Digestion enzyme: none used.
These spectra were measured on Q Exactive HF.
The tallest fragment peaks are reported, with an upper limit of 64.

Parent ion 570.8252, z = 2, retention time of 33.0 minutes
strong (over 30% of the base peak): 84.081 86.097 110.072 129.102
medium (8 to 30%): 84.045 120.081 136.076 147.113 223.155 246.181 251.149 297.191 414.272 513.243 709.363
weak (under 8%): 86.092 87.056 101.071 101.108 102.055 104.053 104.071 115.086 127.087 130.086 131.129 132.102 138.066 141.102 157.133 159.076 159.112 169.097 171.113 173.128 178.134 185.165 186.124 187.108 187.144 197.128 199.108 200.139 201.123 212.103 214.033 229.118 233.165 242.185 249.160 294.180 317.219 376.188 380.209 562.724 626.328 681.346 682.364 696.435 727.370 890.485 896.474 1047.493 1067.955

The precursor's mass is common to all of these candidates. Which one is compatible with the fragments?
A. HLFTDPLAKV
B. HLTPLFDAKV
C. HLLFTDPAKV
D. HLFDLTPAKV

D = HLFDLTPAKV. Tally of matched b and y ions: 4 for A, 4 for B, 6 for C and 8 for D.

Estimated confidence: secure
Labelled peaks: [(84.081, "imm. K-NH3"), (86.097, "imm. L/I"), (101.108, "imm. K"), (110.072, "imm. H"), (120.081, "imm. F"), (141.102, "internal-PA-CO"), (169.097, "internal-PA"), (171.113, "internal-TP-CO"), (199.108, "internal-TP"), (200.139, "internal-AK"), (201.123, "internal-DL-CO"), (223.155, "a2+"), (229.118, "internal-DL"), (246.181, "y2+"), (249.160, "y5-H2O++"), (251.149, "b2+"), (297.191, "internal-PAK"), (317.219, "y3+"), (376.188, "internal-LFD"), (380.209, "b3-H2O+"), (414.272, "y4+"), (513.243, "b4+"), (626.328, "b5+"), (709.363, "b6-H2O+"), (727.370, "b6+"), (890.485, "y8+")]